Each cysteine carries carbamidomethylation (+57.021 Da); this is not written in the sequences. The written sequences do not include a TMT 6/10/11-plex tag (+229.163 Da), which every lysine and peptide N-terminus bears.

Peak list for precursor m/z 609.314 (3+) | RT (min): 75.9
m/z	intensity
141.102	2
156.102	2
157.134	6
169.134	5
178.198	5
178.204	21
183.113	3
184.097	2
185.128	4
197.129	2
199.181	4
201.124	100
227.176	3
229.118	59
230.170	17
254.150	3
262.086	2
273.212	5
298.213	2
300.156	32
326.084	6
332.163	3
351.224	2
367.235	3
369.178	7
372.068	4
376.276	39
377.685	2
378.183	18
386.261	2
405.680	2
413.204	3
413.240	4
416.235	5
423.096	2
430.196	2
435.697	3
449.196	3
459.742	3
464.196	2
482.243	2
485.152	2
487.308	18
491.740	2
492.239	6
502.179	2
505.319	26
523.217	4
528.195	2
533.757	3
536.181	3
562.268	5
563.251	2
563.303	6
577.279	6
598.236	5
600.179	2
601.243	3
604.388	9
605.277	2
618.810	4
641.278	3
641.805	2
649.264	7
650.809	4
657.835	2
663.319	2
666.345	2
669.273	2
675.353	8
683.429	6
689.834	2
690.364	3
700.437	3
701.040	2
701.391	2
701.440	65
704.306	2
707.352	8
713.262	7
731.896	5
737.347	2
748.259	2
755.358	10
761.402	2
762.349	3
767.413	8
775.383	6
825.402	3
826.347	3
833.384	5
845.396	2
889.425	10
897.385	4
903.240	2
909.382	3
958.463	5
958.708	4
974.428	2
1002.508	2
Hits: none found

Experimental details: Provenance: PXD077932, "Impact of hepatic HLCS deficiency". The sample was sourced from Mus musculus. Conditions of this sample: run type: fraction series; material: liver; genotype: Hlcs floxed; time: 24 h fasted; tmt mix: eGFP-injected control and iCre-injected Hlcs liver knockout; fraction: 4. The proteins underwent trypsin digestion. Recorded with HCD fragmentation (instrument: Orbitrap Fusion Lumos).